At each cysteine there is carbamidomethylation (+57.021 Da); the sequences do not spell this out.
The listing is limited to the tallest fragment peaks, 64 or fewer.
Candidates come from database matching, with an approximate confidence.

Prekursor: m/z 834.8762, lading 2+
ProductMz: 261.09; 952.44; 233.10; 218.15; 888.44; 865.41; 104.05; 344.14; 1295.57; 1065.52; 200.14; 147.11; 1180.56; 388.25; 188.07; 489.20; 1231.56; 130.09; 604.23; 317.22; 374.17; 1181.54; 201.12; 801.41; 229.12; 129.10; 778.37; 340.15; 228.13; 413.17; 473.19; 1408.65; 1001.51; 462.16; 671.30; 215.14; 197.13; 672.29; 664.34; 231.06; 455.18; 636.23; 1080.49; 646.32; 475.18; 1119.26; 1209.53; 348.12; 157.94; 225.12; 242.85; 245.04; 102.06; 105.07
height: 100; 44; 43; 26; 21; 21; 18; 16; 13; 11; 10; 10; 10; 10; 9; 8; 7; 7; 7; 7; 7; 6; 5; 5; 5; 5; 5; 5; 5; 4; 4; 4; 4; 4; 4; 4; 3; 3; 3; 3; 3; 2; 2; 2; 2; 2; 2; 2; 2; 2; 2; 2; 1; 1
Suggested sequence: MEIDDLSSNM(ox)EAVAK
Posterior probability: 0.99
Molecular formula: C67H113N17O28S2
Calculated monoisotopic mass: 1667.7382 Da
Precursor error: -0.2 ppm
Explained intensity: 85%
Neutral mass: 1667.738 Da
Peak identities: Imm-E at 102.06 | Imm-M at 104.05 | y1-H2O at 129.10 | y1-NH3 at 130.09 | y1 at 147.11 | y2-H2O at 200.14 | y2-NH3 at 201.12 | y2 at 218.15 | int(ID) at 229.12 | int(DD) at 231.06 | a2 at 233.10 | b2 at 261.09 | y3 at 317.22 | int(IDD) at 344.14 | int(M(ox)EA) at 348.12 | b3 at 374.17 | y4 at 388.25 | int(NM(ox)EA) at 462.16 | int(EIDD) at 473.19 | b4 at 489.20 | b5 at 604.23 | y6-H2O at 646.32 | y6 at 664.34 | y7 at 778.37 | y8-CH4SO at 801.41 | y8 at 865.41 | y9-CH4SO at 888.44 | y9 at 952.44 | y10 at 1065.52 | y11 at 1180.56 | y12 at 1295.57 | y13 at 1408.65

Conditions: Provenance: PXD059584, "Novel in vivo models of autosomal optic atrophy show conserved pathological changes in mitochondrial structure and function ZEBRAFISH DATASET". The sample analysed here came from Danio rerio. Experimental condition: material: larval heads. Protease for the digest: trypsin. The data come from Q Exactive. Note that fragments of known charge are reported as if singly charged.